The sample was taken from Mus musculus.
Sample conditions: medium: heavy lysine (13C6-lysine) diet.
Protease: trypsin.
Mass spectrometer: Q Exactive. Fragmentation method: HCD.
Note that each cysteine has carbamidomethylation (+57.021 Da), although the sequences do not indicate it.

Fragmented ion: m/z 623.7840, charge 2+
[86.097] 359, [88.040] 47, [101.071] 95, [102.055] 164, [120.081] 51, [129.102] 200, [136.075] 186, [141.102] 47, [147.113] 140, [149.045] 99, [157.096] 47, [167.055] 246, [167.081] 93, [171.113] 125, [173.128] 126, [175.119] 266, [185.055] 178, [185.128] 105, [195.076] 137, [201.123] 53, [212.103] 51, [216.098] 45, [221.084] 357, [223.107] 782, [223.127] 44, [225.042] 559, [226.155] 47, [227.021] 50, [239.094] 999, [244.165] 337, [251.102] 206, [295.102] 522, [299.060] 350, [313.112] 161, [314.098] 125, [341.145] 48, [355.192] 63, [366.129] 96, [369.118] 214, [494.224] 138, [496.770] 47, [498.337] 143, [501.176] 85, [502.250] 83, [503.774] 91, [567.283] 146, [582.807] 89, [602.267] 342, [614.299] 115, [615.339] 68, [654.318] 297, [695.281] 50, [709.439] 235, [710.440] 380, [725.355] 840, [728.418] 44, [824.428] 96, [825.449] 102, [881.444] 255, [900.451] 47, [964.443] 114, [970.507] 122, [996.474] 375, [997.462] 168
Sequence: SYDGVASASFSR
ID confidence: very high
Molecular formula: C53H79N15O20; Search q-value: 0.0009; Protein match: Thyrotropin-releasing hormone-degrading ectoenzyme (Trhde, Q8K093)
What each peak is:
88.040,imm. D
120.081,imm. F
136.075,imm. Y
175.119,y1
223.107,a2
251.102,b2
366.129,b3
567.283,y5
654.318,y6
725.355,y7
824.428,y8
881.444,y9
996.474,y10